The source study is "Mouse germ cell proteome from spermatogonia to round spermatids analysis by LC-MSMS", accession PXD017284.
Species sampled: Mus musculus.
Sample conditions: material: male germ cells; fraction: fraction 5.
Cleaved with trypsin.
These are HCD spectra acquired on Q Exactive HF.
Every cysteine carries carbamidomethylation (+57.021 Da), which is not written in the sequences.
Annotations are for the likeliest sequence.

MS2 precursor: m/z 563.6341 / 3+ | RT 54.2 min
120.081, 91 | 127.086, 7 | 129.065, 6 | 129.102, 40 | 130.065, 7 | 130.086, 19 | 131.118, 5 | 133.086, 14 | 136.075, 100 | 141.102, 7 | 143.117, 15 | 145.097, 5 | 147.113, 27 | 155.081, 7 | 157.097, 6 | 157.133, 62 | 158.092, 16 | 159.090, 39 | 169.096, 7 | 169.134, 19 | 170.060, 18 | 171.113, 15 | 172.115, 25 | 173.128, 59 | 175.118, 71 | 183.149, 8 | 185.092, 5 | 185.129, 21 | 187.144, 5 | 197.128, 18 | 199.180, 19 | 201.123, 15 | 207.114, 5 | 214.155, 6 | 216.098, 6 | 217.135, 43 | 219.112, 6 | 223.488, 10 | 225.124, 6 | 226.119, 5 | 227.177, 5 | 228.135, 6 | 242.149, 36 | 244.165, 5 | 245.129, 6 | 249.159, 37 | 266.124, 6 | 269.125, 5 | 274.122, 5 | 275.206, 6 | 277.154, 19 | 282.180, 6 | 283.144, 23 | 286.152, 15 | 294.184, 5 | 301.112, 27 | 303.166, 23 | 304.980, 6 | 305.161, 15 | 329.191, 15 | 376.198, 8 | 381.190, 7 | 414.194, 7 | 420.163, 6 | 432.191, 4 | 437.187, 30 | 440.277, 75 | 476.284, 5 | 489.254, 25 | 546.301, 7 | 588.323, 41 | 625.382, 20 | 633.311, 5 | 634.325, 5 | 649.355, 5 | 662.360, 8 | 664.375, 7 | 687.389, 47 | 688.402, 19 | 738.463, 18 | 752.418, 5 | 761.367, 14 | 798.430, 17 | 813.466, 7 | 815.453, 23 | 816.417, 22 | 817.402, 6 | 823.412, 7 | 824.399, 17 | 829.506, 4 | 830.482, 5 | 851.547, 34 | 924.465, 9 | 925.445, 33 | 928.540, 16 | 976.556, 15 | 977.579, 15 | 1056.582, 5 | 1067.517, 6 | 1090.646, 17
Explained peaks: y(1) +R (175.118), y(3) +WQ (489.254), y(3)(2+) (245.129), y(4) +V (588.323), y(5) +V (687.389), y(6) +Q (815.453), y(7) +L (928.540), y(8) +Q (1056.582), b(4) (437.187), b(6) +PV (633.311), b(7) +Q (761.367), b(7)(2+) (381.190), y(1)-NH3 (158.092), y(2)-NH3 (286.152), y(6)-NH3 (798.430), b(4)-NH3 (420.163), immonium W (159.090)
Candidate sequences: {"GNHQPVQLQVVWQR": 0.99}
Molecular formula: C75H117N25O20; Monoisotopic mass: 1687.8907 Da; Matched intensity: 22%; Bond coverage: 8 of 13; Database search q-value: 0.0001